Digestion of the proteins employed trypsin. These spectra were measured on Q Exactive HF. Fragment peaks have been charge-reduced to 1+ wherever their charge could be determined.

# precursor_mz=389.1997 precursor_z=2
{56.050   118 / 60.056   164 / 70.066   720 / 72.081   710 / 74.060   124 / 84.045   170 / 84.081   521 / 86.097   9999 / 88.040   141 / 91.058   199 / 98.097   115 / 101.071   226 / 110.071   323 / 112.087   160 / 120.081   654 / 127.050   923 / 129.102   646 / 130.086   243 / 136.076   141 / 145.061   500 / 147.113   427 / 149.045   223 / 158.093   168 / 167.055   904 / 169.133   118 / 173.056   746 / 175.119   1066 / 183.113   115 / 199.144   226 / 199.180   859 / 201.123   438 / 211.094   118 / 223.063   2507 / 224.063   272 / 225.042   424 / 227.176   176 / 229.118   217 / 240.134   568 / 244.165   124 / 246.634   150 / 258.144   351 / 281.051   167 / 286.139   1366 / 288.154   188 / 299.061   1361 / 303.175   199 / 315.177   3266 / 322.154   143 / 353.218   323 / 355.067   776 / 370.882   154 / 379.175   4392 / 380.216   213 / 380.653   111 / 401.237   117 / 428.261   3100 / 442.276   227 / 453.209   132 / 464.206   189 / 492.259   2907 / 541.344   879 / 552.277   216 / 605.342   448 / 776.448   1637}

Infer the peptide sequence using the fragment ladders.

The precursor is at m/z 389.1997, its charge is 2+, and its neutral mass is 776.385 Da.

y ions in order from the C-terminus, measured from water plus a proton (19.018):
y1 175.119: +156.101 = R
y2 322.154: +147.035 = M(+15.99)
y3 379.175: +57.021 = G
y4 492.259: +113.084 = L/I
y5 605.342: +113.083 = L/I
The last y ion falls 172.05 short of MH+, which corresponds to tentatively D + G, order unknown

Reading from the N-terminal end, the b series starts at a proton (1.007):
b2 173.056: +172.049 = tentatively D + G, order unknown
b3 286.139: +113.083 = L/I

Combined: <gap 172.049>LLGM[Oxidation]R. These steps give only the mass of each gap. Leu and Ile weigh the same, so both are written L.

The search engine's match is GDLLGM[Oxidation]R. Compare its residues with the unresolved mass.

172.049: GD, 172.048 by calculation
Peptide mass: 776.385 Da (calculated).

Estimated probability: 99%
Identified fragments: {"86.097": "imm(L/I)", "379.175": "y3", "315.177": "y3-64", "428.261": "y4-64", "492.259": "y4", "286.139": "b3", "175.119": "y1", "541.344": "y5-64", "199.180": "internal LL-28", "173.056": "b2", "145.061": "a2", "605.342": "y5", "201.123": "internal DL-28", "258.144": "a3", "229.118": "internal DL", "303.175": "y5^2", "227.176": "internal LL", "158.093": "y1-17", "112.087": "imm(R-17)", "246.634": "y4^2", "322.154": "y2", "88.040": "imm(D)"}